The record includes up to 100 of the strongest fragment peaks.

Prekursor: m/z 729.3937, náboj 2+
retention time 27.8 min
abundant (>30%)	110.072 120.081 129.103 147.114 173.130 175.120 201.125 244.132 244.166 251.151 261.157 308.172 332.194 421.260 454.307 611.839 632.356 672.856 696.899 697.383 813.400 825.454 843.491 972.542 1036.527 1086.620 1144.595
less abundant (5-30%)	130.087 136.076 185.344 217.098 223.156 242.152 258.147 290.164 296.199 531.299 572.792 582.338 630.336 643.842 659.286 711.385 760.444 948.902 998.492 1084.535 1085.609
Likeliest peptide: LSIGFDKDHIANK
Probability: 99%
Alternative assignments: nothing close
Modifications: none
Calculated monoisotopic mass: 1456.7674 Da
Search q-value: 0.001
Protein: Probable NADPH:adrenodoxin oxidoreductase, mitochondrial (ARH1, P48360)
Residues: 375-387
Neutral mass: 1456.773 Da
Order not shown by the fragments: G4-D6, K7-D8, H9-I10
Ion assignments:
y1: 147.114
y2: 261.157
y3: 332.194
y5: 582.338
y7: 825.454
y10: 1144.595
y10 2+: 572.792
y12 2+: 672.856
b2: 201.125
y1-H2O: 129.103
y1-NH3: 130.087
y2-NH3: 244.132
b3-H2O: 296.199
a2: 173.130
internal SIG: 258.147
imm H: 110.072
imm F: 120.081

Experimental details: Source species: Saccharomyces cerevisiae. Peptides were generated by digestion with trypsin. MS/MS fragmentation: HCD.